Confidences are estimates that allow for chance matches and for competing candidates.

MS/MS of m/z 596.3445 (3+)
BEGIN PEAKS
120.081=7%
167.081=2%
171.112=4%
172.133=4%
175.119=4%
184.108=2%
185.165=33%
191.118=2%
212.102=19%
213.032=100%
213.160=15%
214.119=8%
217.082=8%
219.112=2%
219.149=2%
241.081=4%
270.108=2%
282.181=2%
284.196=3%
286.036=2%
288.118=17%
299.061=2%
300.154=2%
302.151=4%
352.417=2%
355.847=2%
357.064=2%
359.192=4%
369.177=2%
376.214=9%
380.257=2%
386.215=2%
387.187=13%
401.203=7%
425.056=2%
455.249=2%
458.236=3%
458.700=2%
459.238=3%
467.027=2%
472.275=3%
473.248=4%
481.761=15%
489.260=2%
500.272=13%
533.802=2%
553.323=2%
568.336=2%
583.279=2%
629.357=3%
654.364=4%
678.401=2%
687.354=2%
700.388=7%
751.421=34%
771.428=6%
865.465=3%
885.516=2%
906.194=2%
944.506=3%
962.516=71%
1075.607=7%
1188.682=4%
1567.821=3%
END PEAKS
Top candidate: VISEAVLIPNPTGLHAR
Confidence: very strong
Molecular formula: C80H135N23O23
Error: +0.9 ppm
Bonds covered: 10 of 16
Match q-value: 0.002
From protein: phosphoenolpyruvate--protein phosphotransferase (THSYN_16765, A0A2K8UBK4)
Protein positions: 167-183
Taxon: Candidatus Thiodictyon
Stretches of unproven order: V1-I2, S3-A5, G13-A16
Labelled peaks: int. AV 171.112, y1 175.119, int. PN-CO 184.108, a2 185.165, int. PN 212.102, b2 213.160, int. SE 217.082, int. SEA-H2O 270.108, b3-H2O 282.181, int. AVL 284.196, int. SEA 288.118, int. EAV 300.154, y7++ 376.214, int. SEAV 387.187, int. ISEA 401.203, a5 472.275, y9-NH3++ 473.248, y9++ 481.761, b5 500.272, y5 553.323, y6 654.364, y7 751.421, y8 865.465, y9-H2O 944.506, y9 962.516, y10 1075.607, y11 1188.682

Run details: Biological source: Candidatus Thiodictyon syntrophicum str. Cad16. Experimental condition: strain: Cad16T; genome: GCA_002813775.1; material: cells from in situ dialysis bag culture; medium: autotrophic Pfennig's medium II; setting: Lake Cadagno chemocline, in situ. Proteolytic enzyme: trypsin. The fragmentation method was HCD, and the measurements were made on Q Exactive.